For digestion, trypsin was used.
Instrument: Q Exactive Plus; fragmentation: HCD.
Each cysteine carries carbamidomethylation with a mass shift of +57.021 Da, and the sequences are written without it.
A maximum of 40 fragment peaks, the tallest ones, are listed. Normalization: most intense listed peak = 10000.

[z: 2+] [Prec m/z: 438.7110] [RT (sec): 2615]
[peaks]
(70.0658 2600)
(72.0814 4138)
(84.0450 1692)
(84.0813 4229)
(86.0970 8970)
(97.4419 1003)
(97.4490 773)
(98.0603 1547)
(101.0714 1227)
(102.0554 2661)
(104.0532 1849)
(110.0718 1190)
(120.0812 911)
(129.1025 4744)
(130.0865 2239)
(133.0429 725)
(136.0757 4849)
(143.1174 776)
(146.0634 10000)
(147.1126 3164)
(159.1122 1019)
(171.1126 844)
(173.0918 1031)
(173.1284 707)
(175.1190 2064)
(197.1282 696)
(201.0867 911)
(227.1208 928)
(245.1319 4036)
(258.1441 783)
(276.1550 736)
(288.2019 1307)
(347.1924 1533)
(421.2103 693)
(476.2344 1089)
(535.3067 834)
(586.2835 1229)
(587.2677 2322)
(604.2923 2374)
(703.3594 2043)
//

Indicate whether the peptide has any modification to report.
Yes, this peptide has acetylation on the N-terminus.

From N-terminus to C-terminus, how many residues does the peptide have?
A total of 7 residues.

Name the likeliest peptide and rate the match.
(ac)-MVQEAEK 90%

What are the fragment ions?
147.1126 -> y1+, 276.1550 -> y2+, 347.1924 -> y3+, 476.2344 -> y4+, 604.2923 -> y5+, 703.3594 -> y6+, 129.1025 -> y1-H2O+, 130.0865 -> y1-NH3+, 258.1441 -> y2-H2O+, 586.2835 -> y5-H2O+, 587.2677 -> y5-NH3+, 146.0634 -> a1+, 245.1319 -> a2+, 173.0918 -> internal EA-CO, 201.0867 -> internal EA, 72.0814 -> immonium V, 84.0450 -> immonium E-H2O, 84.0813 -> immonium K-NH3, 101.0714 -> immonium Q, 102.0554 -> immonium E, 104.0532 -> immonium M

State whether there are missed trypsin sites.
No missed sites.

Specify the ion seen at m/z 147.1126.
That's y1+ at m/z 147.1126, in other words the last residue (K), charge 1+.